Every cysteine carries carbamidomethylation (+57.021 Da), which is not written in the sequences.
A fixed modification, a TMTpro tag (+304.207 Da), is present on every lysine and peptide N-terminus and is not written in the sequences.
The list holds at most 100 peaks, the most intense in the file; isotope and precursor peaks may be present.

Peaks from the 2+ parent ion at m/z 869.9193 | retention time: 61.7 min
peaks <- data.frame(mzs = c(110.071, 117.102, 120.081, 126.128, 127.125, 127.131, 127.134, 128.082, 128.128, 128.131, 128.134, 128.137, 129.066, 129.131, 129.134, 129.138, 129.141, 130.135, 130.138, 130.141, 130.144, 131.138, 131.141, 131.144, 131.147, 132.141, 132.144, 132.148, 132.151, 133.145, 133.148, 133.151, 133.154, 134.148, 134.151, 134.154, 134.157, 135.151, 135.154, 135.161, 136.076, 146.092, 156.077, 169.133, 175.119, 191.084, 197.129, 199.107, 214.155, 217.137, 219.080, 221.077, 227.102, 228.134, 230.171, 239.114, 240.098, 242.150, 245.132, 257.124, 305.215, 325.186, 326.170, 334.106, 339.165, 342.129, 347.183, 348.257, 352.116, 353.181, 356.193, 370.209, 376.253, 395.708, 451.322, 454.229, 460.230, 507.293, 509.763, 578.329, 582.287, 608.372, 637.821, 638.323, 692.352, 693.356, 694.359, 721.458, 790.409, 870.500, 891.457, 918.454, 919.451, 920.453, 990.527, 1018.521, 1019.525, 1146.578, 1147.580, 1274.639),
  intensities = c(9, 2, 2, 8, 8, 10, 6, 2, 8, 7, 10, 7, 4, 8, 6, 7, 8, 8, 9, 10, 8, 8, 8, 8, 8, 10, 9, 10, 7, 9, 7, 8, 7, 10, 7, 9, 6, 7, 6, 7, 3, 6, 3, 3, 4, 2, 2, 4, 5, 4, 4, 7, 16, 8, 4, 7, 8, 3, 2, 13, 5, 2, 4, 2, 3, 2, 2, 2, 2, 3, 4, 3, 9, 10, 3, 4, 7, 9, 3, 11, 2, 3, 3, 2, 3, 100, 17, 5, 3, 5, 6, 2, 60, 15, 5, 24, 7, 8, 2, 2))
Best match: AMADPEVQQIMSD
Match probability: 99%
Chemical formula: C66[13C]7H120N16[15N]2O26S2
Calculated mass: 1737.8238 Da
Mass error: +0.1 ppm
Explained intensity: 85%
Bond coverage: 11 of 12
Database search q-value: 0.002
Protein match: Stress-induced-phosphoprotein 1 (STIP1, P31948)
Specificity: one end was not made by the enzyme
Order not shown by the fragments: S12-D13
Annotated peaks:
  221.077 y2
  352.116 y3
  376.253 b1
  507.293 b2
  578.329 b3
  693.356 b4
  790.409 b5
  919.451 b6
  1018.521 b7
  1146.578 b8
  1274.639 b9
  334.106 y3-18
  348.257 a1
  891.457 a6
  990.527 a7
  191.084 int MS-28
  199.107 int PE-28
  214.155 int QI-28
  217.137 int IM-28
  219.080 int MS
  227.102 int PE
  228.134 int VQ
  242.150 int QI
  245.132 int IM
  257.124 int QQ
  326.170 int PEV
  342.129 int DPE
  356.193 int VQQ
  370.209 int QQI
  454.229 int PEVQ
  582.287 int PEVQQ
  305.215 whole tag
  126.128 reporter ion
  127.125 reporter ion
  127.131 reporter ion
  127.134 reporter ion
  128.128 reporter ion
  128.131 reporter ion
  128.134 reporter ion
  128.137 reporter ion
  129.131 reporter ion
  129.134 reporter ion
  129.138 reporter ion
  129.141 reporter ion
  130.135 reporter ion
  130.138 reporter ion
  130.141 reporter ion
  130.144 reporter ion
  131.138 reporter ion
  131.141 reporter ion
  131.144 reporter ion
  131.147 reporter ion
  132.141 reporter ion
  132.144 reporter ion
  132.148 reporter ion
  132.151 reporter ion
  133.145 reporter ion
  133.148 reporter ion
  133.151 reporter ion
  133.154 reporter ion
  134.148 reporter ion
  134.151 reporter ion
  134.154 reporter ion
  134.157 reporter ion
  135.151 reporter ion
  135.154 reporter ion
  135.161 reporter ion
  694.359 b4 iso1
  920.453 b6 iso1
  1019.525 b7 iso1
  1147.580 b8 iso1

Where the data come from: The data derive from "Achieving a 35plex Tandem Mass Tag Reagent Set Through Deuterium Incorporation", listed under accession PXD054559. Sample origin: Homo sapiens. Proteins were digested with trypsin. Peptide fragmentation: HCD.